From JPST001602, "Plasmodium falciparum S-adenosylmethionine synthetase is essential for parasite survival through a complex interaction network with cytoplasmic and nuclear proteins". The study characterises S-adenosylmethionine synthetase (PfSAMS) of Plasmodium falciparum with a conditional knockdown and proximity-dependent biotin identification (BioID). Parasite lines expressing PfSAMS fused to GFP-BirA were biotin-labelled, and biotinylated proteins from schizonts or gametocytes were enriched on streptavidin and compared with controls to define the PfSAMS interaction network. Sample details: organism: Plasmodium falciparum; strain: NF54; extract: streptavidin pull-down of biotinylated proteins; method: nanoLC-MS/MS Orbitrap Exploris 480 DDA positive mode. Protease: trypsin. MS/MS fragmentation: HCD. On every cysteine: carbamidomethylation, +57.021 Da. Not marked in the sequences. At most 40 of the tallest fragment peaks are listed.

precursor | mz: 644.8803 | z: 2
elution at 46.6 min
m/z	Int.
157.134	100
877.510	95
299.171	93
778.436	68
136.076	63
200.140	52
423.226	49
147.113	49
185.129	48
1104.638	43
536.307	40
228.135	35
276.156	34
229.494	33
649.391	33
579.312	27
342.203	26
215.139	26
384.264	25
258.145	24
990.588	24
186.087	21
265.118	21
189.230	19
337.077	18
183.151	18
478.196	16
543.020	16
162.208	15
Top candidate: LANLVELLFEK
Reliability: almost certain, 99%
Mods: none
Chemical formula: C61H101N13O17
Precursor error: +1.7 ppm
Bonds covered: 9 of 10
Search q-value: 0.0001
Measured neutral mass: 1287.746 Da
Order not fixed by the main ion series: L1-A2
Interpreted peaks: 147.11 y1 | 276.16 y2 | 423.23 y3 | 536.31 y4 | 649.39 y5 | 778.44 y6 | 877.51 y7 | 990.59 y8 | 1104.64 y9 | 185.13 b2 | 299.17 b3 | 258.15 y2-H2O | 157.13 a2 | 186.09 internal AN | 200.14 internal NL-CO | 228.14 internal NL | 342.20 internal LVE